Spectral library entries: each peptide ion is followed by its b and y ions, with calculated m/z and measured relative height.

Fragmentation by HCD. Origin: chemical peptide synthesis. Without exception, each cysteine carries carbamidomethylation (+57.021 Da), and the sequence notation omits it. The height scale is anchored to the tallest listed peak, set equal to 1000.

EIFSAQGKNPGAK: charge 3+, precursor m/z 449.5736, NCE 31
147.11	262 <y1>
218.15	35 <y2>
243.13	47 <b2>
372.22	177 <y4>
400.22	130 <y8²⁺>
431.23	27 <b8²⁺>
435.74	488 <y9²⁺>
479.26	1000 <y10²⁺>
486.27	108 <y5>
552.79	799 <y11²⁺>
609.34	44 <y12²⁺>
671.38	326 <y7>
733.35	35 <b7>
799.44	81 <y8>
870.48	89 <y9>

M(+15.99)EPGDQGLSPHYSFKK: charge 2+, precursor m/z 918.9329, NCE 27
147.11	47 <y1>
275.21	40 <y2>
277.09	183 <b2>
431.16	33 <b4>
509.31	86 <y4>
546.19	99 <b5>
646.34	49 <y11²⁺>
672.37	90 <y5>
780.89	1000 <y14²⁺>
845.42	36 <y15²⁺>
906.48	195 <y7>
931.38	60 <b9>
993.52	147 <y8>
1106.60	47 <y9>
1163.62	128 <y10>
1291.68	92 <y11>
1560.78	146 <y14>
1690.75	37 <b15>

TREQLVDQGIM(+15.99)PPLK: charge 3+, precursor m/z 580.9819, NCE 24
147.11	35 <y1>
258.13	29 <b4²⁺>
258.16	25 <b2>
260.20	6 <y2>
301.17	54 <y5²⁺>
314.67	179 <b5²⁺>
357.25	23 <y3>
357.71	48 <y6²⁺>
364.21	165 <b6²⁺>
386.23	15 <y7²⁺>
387.20	14 <b3>
421.72	171 <b7²⁺>
450.25	113 <y8²⁺>
454.30	464 <y4>
485.75	54 <b8²⁺>
507.77	107 <y9²⁺>
514.26	157 <b9²⁺>
515.26	271 <b4>
557.30	45 <y10²⁺>
570.80	29 <b10²⁺>
601.34	453 <y5>
613.84	7 <y11²⁺>
628.34	1000 <b5>
644.32	22 <b11²⁺>
714.42	231 <y6>
727.41	689 <b6>
771.44	903 <y7>
842.44	307 <b7>
899.50	187 <y8>
970.50	64 <b8>
1014.53	487 <y9>
1027.52	130 <b9>
1113.60	27 <y10>
1140.60	14 <b10>

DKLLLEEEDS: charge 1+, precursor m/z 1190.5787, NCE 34
106.05	28 <y1>
221.08	101 <y2>
244.13	420 <b2>
357.21	724 <b3>
470.30	1000 <b4>
479.16	67 <y4>
583.38	481 <b5>
608.20	77 <y5>
712.42	323 <b6>
721.29	101 <y6>
841.47	221 <b7>
970.51	195 <b8>
1075.55	59 <y9>
1085.54	238 <b9>

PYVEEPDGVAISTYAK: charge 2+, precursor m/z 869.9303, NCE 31
147.11	35 <y1>
218.15	47 <y2>
261.12	751 <b2>
360.19	294 <b3>
381.21	46 <y3>
482.26	47 <y4>
489.23	245 <b4>
561.30	44 <y11²⁺>
569.29	218 <y5>
618.28	297 <b5>
682.38	78 <y6>
715.33	12 <b6>
753.41	145 <y7>
830.36	22 <b7>
852.48	24 <y8>
887.38	11 <b8>
909.50	154 <y9>
986.45	43 <b9>
1024.53	46 <y10>
1057.48	53 <b10>
1121.58	1000 <y11>
1170.57	19 <b11>
1250.63	195 <y12>
1379.67	235 <y13>
1478.74	153 <y14>
1641.80	8 <y15>

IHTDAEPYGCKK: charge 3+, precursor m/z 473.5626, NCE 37
147.11	168 <y1>
246.63	37 <y4²⁺>
251.15	983 <b2>
275.21	261 <y2>
352.20	146 <b3>
376.69	406 <y6²⁺>
435.24	159 <y3>
467.22	259 <b4>
492.26	1000 <y4>
538.26	464 <b5>
653.30	45 <y11²⁺>
655.32	876 <y5>
667.30	347 <b6>
752.38	897 <y6>
952.46	59 <y8>

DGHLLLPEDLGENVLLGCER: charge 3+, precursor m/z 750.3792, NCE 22
175.12	42 <y1>
304.16	46 <y2>
325.19	20 <b6²⁺>
423.20	29 <b4>
423.73	25 <y7²⁺>
464.19	110 <y3>
480.75	29 <y8²⁺>
495.75	81 <b9²⁺>
521.21	1000 <y4>
536.28	88 <b5>
552.29	52 <b10²⁺>
573.78	38 <y10²⁺>
580.80	101 <b11²⁺>
630.32	25 <y11²⁺>
634.30	484 <y5>
645.32	170 <b12²⁺>
649.37	340 <b6>
702.34	343 <b13²⁺>
747.38	708 <y6>
751.88	820 <b14²⁺>
800.89	109 <y14²⁺>
808.42	315 <b15²⁺>
846.45	86 <y7>
857.43	56 <y15²⁺>
864.96	231 <b16²⁺>
875.46	45 <b8>
893.47	35 <b17²⁺>
960.49	80 <y8>
990.49	97 <b9>
1103.57	67 <b10>
1146.56	61 <y10>
1160.59	38 <b11>
1289.64	67 <b12>

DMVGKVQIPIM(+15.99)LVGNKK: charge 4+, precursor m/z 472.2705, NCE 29
147.11	799 <y1>
247.07	407 <b2>
273.17	140 <y5²⁺>
275.21	92 <y2>
329.72	154 <y6²⁺>
339.20	103 <y9³⁺>
346.14	58 <b3>
389.25	59 <y3>
403.23	131 <y7²⁺>
446.27	962 <y4>
459.78	66 <y8²⁺>
484.77	60 <b9²⁺>
495.31	116 <y13³⁺>
508.30	821 <y9²⁺>
514.31	532 <y14³⁺>
545.34	790 <y5>
547.34	1000 <y15³⁺>
564.84	247 <y10²⁺>
591.02	66 <y16³⁺>
628.87	110 <y11²⁺>
658.42	553 <y6>
678.41	152 <y12²⁺>
758.39	94 <b7>
770.97	84 <y14²⁺>
805.46	214 <y7>
1015.60	87 <y9>

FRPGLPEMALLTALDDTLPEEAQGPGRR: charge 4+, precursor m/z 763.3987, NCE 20
175.12	8 <y1>
304.18	26 <b2>
399.22	12 <b7²⁺>
464.74	57 <b8²⁺>
500.25	275 <y9²⁺>
500.26	275 <b9²⁺>
548.78	49 <y10²⁺>
556.80	483 <b10²⁺>
571.34	55 <b5>
575.62	8 <y16³⁺>
605.32	17 <y11²⁺>
609.31	47 <y17³⁺>
613.34	435 <b11²⁺>
647.00	58 <y18³⁺>
655.84	95 <y12²⁺>
663.87	252 <b12²⁺>
684.70	29 <y19³⁺>
699.38	194 <b13²⁺>
713.36	139 <y13²⁺>
755.93	101 <b14²⁺>
770.87	556 <y14²⁺>
797.43	40 <b7>
813.44	43 <b15²⁺>
827.41	786 <y15²⁺>
827.42	786 <y23³⁺>
862.93	603 <y16²⁺>
870.95	14 <b16²⁺>
913.46	1000 <y17²⁺>
916.47	8 <y26³⁺>
928.47	23 <b8>
970.00	371 <y18²⁺>
999.50	104 <y9>
999.51	104 <b9>
1026.54	92 <y19²⁺>
1026.55	92 <b19²⁺>
1062.06	30 <y20²⁺>
1112.59	107 <b10>
1127.58	10 <y21²⁺>
1225.68	29 <b11>
1326.72	7 <b12>

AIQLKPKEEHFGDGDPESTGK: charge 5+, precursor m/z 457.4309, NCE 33
147.11	369 <y1>
185.13	228 <b2>
196.61	40 <y4²⁺>
204.13	533 <y2>
305.18	283 <y3>
309.66	171 <y6²⁺>
313.19	300 <b3>
392.21	1000 <y4>
426.27	50 <b4>
498.60	39 <b13³⁺>
517.60	29 <b14³⁺>
521.26	144 <y5>
555.95	208 <b15³⁺>
587.83	67 <b10²⁺>
588.30	29 <b16³⁺>
618.31	80 <y6>
661.37	42 <b11²⁺>
733.34	423 <y7>
775.90	44 <b14²⁺>
833.42	237 <b15²⁺>

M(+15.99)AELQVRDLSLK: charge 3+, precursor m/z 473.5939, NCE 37
147.11	1000 <y1>
219.08	140 <b2>
260.20	269 <y2>
347.23	138 <y3>
348.12	203 <b3>
366.22	60 <y6²⁺>
415.76	116 <y7²⁺>
460.31	206 <y4>
479.79	185 <y8²⁺>
536.33	315 <y9²⁺>
600.85	171 <y10²⁺>
636.37	132 <y11²⁺>
731.44	112 <y6>
958.57	92 <y8>

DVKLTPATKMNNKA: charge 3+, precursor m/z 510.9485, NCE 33
215.10	213 <b2>
218.15	505 <y2>
279.17	34 <b5²⁺>
289.14	15 <y5²⁺>
327.69	98 <b6²⁺>
332.19	77 <y3>
343.20	72 <b3>
353.19	113 <y6²⁺>
363.21	18 <b7²⁺>
403.71	120 <y7²⁺>
413.74	19 <b8²⁺>
446.24	158 <y4>
456.28	260 <b4>
487.76	1000 <y9²⁺>
538.28	372 <y10²⁺>
557.33	542 <b5>
577.28	315 <y5>
594.82	209 <y11²⁺>
600.33	49 <b11²⁺>
657.35	100 <b12²⁺>
658.87	297 <y12²⁺>
705.37	135 <y6>
708.41	34 <y13²⁺>
721.40	75 <b13²⁺>
725.42	81 <b7>
806.42	111 <y7>
826.47	25 <b8>
877.46	45 <y8>
974.51	201 <y9>
1075.56	33 <y10>

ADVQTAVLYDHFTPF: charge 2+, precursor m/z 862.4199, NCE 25
166.09	6 <y1>
187.07	17 <b2>
263.14	1000 <y2>
286.14	63 <b3>
364.19	42 <y3>
414.20	44 <b4>
515.25	68 <b5>
586.28	83 <b6>
648.31	24 <y5>
685.35	79 <b7>
719.85	8 <y12²⁺>
731.35	12 <b13²⁺>
763.34	36 <y6>
769.39	3 <y13²⁺>
779.88	10 <b14²⁺>
798.44	36 <b8>
926.40	105 <y7>
961.50	12 <b9>
1039.49	149 <y8>
1076.53	4 <b10>
1138.56	115 <y9>
1209.59	86 <y10>
1213.58	14 <b11>
1310.64	92 <y11>
1360.65	33 <b12>
1438.70	19 <y12>
1461.70	299 <b13>